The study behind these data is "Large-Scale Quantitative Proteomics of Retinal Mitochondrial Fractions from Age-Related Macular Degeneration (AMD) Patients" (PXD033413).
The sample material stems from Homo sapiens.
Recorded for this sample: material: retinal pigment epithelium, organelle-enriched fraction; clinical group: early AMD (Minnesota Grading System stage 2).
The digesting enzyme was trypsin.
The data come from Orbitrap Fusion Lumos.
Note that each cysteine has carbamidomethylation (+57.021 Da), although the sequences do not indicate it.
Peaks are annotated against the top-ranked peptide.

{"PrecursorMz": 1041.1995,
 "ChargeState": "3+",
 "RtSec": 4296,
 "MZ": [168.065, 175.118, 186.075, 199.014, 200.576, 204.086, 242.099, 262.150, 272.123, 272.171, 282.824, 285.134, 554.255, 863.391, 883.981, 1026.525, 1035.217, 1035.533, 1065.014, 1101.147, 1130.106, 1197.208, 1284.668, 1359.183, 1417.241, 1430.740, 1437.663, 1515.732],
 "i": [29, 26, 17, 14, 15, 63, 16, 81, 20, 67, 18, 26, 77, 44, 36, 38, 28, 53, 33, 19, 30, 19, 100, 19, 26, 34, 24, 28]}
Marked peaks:
y1 175.118
y2 262.150
b3-18 272.123
y4 554.255
y7 863.391
prec-17^3 1035.533
b21^2 1130.106
b24^2 1284.668
What it could be:
1. STTVTFTVRPGTSQPITLQSRPPDYESR, probability 0.60